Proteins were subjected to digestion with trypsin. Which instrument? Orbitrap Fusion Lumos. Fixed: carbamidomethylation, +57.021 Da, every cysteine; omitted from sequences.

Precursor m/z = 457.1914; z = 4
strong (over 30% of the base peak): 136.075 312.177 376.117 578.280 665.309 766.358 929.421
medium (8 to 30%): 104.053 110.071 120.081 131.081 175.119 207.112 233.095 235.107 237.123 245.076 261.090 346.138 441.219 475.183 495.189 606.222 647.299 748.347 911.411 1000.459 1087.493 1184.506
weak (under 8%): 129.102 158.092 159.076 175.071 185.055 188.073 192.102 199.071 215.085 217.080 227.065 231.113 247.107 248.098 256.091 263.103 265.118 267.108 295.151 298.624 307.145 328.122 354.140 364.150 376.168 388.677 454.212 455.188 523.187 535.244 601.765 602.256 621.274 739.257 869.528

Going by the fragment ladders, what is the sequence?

Taking the precursor at m/z 457.1914 with its charge of 4+, we get a neutral mass of 1824.736 Da.

The y series goes from the C-terminus, and its starting value is water plus a proton (19.018):
y1 175.119: +156.101 = R
y2 312.177: +137.058 = H
y3 441.219: +129.042 = E
y4 578.280: +137.061 = H
y5 665.309: +87.029 = S
y6 766.358: +101.049 = T
y7 929.421: +163.063 = Y
y8 1000.459: +71.038 = A
y9 1087.493: +87.034 = S
What is left from the last y ion to MH+: 738.25 = residues left unassigned

Here is the b series, read from the N-terminus and starting from a proton (1.007):
b2 261.090: +260.083 = a gap that may be E + M (this step gives no order)
b3 376.117: +115.027 = D
b4 523.187: +147.070 = F
b6 739.257: +216.070 = a gap that may be D + T, or E + S (this step gives no order)

Together the steps give <260.083>DF<216.070>SAYTSHEHR, with each open stretch written as its mass.

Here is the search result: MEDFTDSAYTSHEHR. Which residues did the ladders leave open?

260.083 = ME (calculated 260.083)
216.070 = TD (calculated 216.075)
Its calculated mass is 1824.737 Da, and the precursor gives 1824.736.

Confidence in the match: almost certain
What each peak is: 175.119 (y1), 312.177 (y2), 441.219 (y3), 578.280 (y4), 665.309 (y5), 766.358 (y6), 929.421 (y7), 1000.459 (y8), 1087.493 (y9), 601.765 (y10^2+), 261.090 (b2), 376.117 (b3), 523.187 (b4), 739.257 (b6), 158.092 (y1-NH3), 295.151 (y2-NH3), 647.299 (y5-H2O), 748.347 (y6-H2O), 911.411 (y7-H2O), 535.244 (y9-H2O^2+), 1184.506 (y10-H2O), 606.222 (b5-H2O), 233.095 (a2), 495.189 (a4), 131.081 (internal SA-CO), 159.076 (internal SA), 199.071 (internal TD-H2O), 207.112 (internal AY-CO), 217.080 (internal TD), 227.065 (internal ED-H2O), 235.107 (internal AY), 237.123 (internal YT-CO), 245.076 (internal ED), 247.107 (internal YT-H2O), 263.103 (internal DF), 265.118 (internal YT), 267.108 (internal HE), 346.138 (internal DFT-H2O), 354.140 (internal SHE), 364.150 (internal DFT), 455.188 (internal TSHE), 104.053 (imm M), 110.071 (imm H), 120.081 (imm F), 136.075 (imm Y)